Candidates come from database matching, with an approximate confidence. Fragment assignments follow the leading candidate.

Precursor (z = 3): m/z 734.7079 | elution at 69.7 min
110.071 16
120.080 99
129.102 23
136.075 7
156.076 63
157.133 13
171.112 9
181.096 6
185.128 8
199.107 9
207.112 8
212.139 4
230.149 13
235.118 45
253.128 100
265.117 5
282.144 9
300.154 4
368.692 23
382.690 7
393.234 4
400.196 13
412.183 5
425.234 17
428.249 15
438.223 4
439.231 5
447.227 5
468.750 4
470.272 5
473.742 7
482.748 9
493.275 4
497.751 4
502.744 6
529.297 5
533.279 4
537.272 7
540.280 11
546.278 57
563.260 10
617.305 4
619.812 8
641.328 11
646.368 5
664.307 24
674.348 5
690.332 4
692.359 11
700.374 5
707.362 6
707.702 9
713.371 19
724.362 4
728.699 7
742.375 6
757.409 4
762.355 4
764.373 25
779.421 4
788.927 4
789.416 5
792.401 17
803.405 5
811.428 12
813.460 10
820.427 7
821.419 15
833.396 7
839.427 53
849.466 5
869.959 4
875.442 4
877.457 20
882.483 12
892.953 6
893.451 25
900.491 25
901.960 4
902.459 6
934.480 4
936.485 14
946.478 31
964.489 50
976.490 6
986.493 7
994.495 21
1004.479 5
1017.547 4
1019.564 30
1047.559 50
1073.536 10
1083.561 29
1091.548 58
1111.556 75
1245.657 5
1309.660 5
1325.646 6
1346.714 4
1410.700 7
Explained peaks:
110.071: imm H
120.080: imm F
136.075: imm Y
156.076: y1
157.133: a2
171.112: internal-PT-CO
181.096: internal-PT-H2O
185.128: b2
199.107: internal-PT
212.139: internal-TK-H2O
230.149: internal-TK
235.118: y2-H2O
253.128: y2
265.117: internal-TY
300.154: b5-H2O^2
382.690: b6^2
400.196: y3
412.183: internal-TYF
428.249: internal-PTTK
438.223: y7-H2O^2
439.231: b7^2
447.227: y7^2
470.272: b4
473.742: b8-H2O^2
482.748: b8^2
497.751: y8^2
529.297: internal-PTTKT
537.272: y9-H2O^2
540.280: internal-KTYF
546.278: y9^2
563.260: y4
617.305: b5
619.812: y10^2
664.307: y5
692.359: internal-PTTKTY
700.374: b6-CH4SO
713.371: p-CH4SO^3
728.699: p-H2O^3
764.373: b6
792.401: y6
811.428: b14-H2O^2
813.460: b7-CH4SO
820.427: b14^2
849.466: a7
875.442: y7-H2O
877.457: b7
892.953: b15-H2O^2
893.451: y7
900.491: b8-CH4SO
901.960: b15^2
902.459: b15^2 13C
946.478: b8-H2O
964.489: b8
976.490: y8-H2O
994.495: y8
1047.559: b9-CH4SO
1073.536: y9-H2O
1083.561: a9
1091.548: y9
1111.556: b9
1245.657: b11-CH4SO
1309.660: b11
1325.646: y11
1346.714: b12-CH4SO
1410.700: b12
Proposed sequence: ALERM(+15.99)FLSFPTTKTYFPH - firm
Chemical formula: C104H152N24O27S
Matched intensity: 78%
Measured neutral mass: 2201.102 Da
Order not shown by the fragments: A1-L2, E3-R4

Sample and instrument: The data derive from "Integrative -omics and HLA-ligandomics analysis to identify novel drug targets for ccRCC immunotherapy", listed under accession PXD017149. Taxon: Homo sapiens. HLA ligandomics of clear cell renal cell carcinoma tumors, paired non-tumor kidney tissue and benign tissues was used to find tumor-exclusive HLA-presented peptides. These were intersected with ccRCC-enriched pathway genes from transcriptomics to propose immunotherapy targets. Experimental condition: material: tumor tissue; clinical group: clear cell renal cell carcinoma; extract: HLA class II peptides (Tü39 and L243 immunoprecipitation). No protease was added before measurement. For these measurements the instrument was LTQ Orbitrap and fragmentation was done by HCD.